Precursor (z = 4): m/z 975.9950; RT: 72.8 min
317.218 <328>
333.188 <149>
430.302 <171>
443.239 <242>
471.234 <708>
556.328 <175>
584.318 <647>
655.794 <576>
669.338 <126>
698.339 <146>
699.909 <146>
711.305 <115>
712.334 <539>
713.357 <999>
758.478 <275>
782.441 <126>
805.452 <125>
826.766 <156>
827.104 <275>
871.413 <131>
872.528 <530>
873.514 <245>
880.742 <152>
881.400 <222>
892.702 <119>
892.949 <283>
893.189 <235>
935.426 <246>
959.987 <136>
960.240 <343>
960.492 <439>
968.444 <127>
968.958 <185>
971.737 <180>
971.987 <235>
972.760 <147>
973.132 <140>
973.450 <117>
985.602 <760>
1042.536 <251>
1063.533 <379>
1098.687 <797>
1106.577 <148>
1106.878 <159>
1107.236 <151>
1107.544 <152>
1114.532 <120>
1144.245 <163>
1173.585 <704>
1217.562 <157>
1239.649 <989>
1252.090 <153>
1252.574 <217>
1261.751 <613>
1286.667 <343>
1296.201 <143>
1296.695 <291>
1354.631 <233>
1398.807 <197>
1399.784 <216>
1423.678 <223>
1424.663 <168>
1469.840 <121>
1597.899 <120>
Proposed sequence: SFVHLEPM[Oxidation]SHELPC[Carbamidomethyl]GHTQTVQAHYILNGGTLLGLK
Estimated confidence: probable
Runners-up: -
Chemical formula: C173H270N48O51S2 | Mass error: +1.5 ppm | Precursor neutral mass: 3899.951 Da
What each peak is: 317.218 -> y(3)+ | 430.302 -> y(4)+ | 443.239 -> a(4)+ | 471.234 -> b(4)+ | 584.318 -> b(5)+ | 655.794 -> b(11)++ | 699.909 -> y(13)++ | 712.334 -> b(12)++ | 713.357 -> b(6)+ | 758.478 -> y(8)+ | 826.766 -> y(23)+++ | 827.104 -> y(23)+++ isotope | 872.528 -> y(9)+ | 880.742 -> b(23)+++ | 892.702 -> y(32)++++ | 892.949 -> y(32)++++ isotope | 959.987 -> p-CH4SO++++ | 960.240 -> p-CH4SO++++ isotope | 960.492 -> p-CH4SO++++ 2nd isotope | 971.737 -> p-NH3++++ | 971.987 -> p-NH3++++ isotope | 985.602 -> y(10)+ | 1063.533 -> y(29)+++ | 1098.687 -> y(11)+ | 1144.245 -> y(31)+++ | 1239.649 -> y(23)++ | 1252.090 -> b(22)++ | 1261.751 -> y(12)+ | 1296.201 -> y(24)++ | 1296.695 -> y(24)++ isotope | 1398.807 -> y(13)+ | 1423.678 -> b(12)+ | 1469.840 -> y(14)+ | 1597.899 -> y(15)+

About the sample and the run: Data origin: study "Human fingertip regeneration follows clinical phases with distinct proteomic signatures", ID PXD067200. Taxon: Homo sapiens. The sample: material: wound fluid; clinical group: fingertip amputation wound; treatment: silicone finger cap. Cleavage enzyme: trypsin. MS instrument: Q Exactive HF.